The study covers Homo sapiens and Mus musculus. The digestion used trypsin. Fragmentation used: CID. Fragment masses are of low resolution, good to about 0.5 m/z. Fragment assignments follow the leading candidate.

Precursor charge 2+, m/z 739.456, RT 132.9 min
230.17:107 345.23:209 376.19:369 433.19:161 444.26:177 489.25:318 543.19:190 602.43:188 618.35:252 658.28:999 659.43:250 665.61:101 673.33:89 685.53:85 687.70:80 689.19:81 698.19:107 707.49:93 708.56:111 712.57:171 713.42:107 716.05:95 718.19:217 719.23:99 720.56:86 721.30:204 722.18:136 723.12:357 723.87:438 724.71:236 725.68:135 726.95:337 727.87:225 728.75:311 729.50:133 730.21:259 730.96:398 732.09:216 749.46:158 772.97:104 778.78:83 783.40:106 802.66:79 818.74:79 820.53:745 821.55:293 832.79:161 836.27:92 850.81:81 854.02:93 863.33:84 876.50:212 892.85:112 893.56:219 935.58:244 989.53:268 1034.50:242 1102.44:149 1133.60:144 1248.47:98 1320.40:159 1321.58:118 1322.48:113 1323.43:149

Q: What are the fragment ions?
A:
- y1, 376.19
- y2, 489.25
- y3, 602.43
- y4, 749.46
- y5, 820.53
- y6, 935.58
- y7, 1034.50
- y8, 1133.60
- b1, 345.23
- b2, 444.26
- b3, 543.19
- b4, 658.28
- b6, 876.50
- b7, 989.53
- b8, 1102.44
- y5-H2O, 802.66
- prec-H2O^2, 730.21
- b4 iso1, 659.43
- y5 iso1, 821.55

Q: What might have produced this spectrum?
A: (tmt)-DVVDAFLLK(tmt)
Estimated probability: 99%

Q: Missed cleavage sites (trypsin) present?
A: It has none.

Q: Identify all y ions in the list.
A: y1, y2, y3, y4, y5, y6, y7 and y8.

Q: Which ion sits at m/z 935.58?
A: Ion: y6. m/z: 935.58. Corresponds to the last 6 residues (DAFLLK), charge 1+.